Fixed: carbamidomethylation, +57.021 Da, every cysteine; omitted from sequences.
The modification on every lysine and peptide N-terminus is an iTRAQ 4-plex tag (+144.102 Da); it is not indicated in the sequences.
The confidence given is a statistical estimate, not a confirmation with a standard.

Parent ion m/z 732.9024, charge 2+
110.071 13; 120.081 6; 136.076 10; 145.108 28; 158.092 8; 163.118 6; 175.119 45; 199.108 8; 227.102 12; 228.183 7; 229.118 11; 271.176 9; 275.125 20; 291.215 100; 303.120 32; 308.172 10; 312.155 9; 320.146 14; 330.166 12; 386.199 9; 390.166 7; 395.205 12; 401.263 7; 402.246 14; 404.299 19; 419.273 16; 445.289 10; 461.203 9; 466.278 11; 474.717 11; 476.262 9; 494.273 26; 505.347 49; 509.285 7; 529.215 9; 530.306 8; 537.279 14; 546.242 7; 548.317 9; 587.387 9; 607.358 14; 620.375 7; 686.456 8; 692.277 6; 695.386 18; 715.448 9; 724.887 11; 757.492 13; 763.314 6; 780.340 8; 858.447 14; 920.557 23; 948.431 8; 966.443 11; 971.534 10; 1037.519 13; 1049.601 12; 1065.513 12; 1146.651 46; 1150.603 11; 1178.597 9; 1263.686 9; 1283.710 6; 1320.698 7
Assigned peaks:
* 291.22 = y1 +K
* 419.27 = y2 +Q
* 548.32 = y3 +E
* 695.39 = y4 +F
* 858.45 = y5 +Y
* 971.53 = y6 +L
* 308.17 = b1 +Y
* 395.21 = b2 +S
* 494.27 = b3 +V
* 607.36 = b4 +L
* 401.26 = y2-H2O
* 402.25 = y2-NH3
* 530.31 = y3-H2O
* 476.26 = b3-H2O
* 466.28 = a3
* 120.08 = imm. F
* 136.08 = imm. Y
* 145.11 = intact tag
Plausible peptides:
#1 YSVLYFEQK - 99%
Elemental formula: C65[13C]6H105N13[15N]2O18
Monoisotopic mass: 1463.7904 Da
Precursor error: -0.1 ppm
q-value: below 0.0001
Measured neutral mass: 1463.790 Da

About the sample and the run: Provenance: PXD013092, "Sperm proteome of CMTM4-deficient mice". This sample is of Mus musculus origin. Experimental condition: material: sperm; itraq mix: Cmtm4 knockout and wild type. Digestion of the proteins employed trypsin. Spectrometer: Q Exactive.